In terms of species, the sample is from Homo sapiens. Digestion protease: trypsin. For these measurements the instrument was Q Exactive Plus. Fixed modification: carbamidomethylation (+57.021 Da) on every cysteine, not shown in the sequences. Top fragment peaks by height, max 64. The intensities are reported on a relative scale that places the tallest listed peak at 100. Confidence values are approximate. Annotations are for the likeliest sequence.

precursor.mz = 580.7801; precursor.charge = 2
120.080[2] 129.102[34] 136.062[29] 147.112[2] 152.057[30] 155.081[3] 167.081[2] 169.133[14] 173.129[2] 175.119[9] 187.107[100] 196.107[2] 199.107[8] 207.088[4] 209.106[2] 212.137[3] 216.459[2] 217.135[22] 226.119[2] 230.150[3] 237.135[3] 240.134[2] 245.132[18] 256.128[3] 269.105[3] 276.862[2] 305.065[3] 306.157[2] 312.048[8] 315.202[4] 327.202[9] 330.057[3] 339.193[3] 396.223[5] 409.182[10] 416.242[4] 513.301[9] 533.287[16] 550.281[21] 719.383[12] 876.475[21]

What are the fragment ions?
187.107 [y2], 217.135 [a2], 550.281 [b5-98], 876.475 [b8-98], 245.132 [b2], 719.383 [y7-98], 409.182 [y7^2], 327.202 [internal-PTK], 513.301 [y5], 199.107 [internal-PT], 315.202 [y3], 237.135 [internal-VH], 305.065 [internal-HS(+79.97)], 212.137 [internal-TK-18], 230.150 [internal-TK]

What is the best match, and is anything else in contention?
IMVHS(+79.97)PTKPA - very high, 99%